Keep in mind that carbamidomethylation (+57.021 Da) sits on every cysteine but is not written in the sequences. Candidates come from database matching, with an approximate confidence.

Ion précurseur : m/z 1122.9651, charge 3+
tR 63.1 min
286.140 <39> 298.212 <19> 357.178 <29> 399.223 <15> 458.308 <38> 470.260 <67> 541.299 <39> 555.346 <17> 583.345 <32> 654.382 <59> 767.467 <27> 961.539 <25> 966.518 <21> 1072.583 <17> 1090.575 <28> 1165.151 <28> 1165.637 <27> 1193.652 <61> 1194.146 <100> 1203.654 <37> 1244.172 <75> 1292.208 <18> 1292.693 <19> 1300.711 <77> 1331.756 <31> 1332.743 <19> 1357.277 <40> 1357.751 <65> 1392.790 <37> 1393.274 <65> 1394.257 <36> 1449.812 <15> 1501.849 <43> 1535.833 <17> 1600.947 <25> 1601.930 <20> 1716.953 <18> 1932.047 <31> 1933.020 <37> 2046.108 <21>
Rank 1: AILGDIAILTGGQVISEDVGLKLESTSLDLLGR
Conf.: almost certain, 99%
Elemental formula: C148H256N38O50 | Monoisotopic mass: 3365.8658 Da | Mass error: +2.3 ppm | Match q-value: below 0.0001 | Measured neutral mass: 3365.873 Da
Labelled peaks: 286.14 = int. LGD, 298.21 = b3, 357.18 = int. GDIA, 399.22 = int. ILGD, 458.31 = y4, 470.26 = b5, 583.35 = b6, 654.38 = b7, 767.47 = b8, 961.54 = y9, 966.52 = y18^2+, 1072.58 = y20^2+, 1090.58 = y10, 1165.15 = y22^2+, 1193.65 = y23^2+, 1194.15 = y23^2+ isotope, 1203.65 = y11, 1244.17 = y24^2+, 1292.21 = y25-17^2+, 1300.71 = y25^2+, 1331.76 = y12, 1332.74 = b27-17^2+, 1357.28 = y26^2+, 1392.79 = y27^2+, 1501.85 = y14, 1600.95 = y15, 1932.05 = y18

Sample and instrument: The sample derives from Frankia alni ACN14a. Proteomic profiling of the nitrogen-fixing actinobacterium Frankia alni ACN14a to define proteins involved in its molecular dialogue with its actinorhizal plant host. Recorded for this sample: strain: ACN14a. Digestion was done with trypsin. Spectra were acquired on Q Exactive.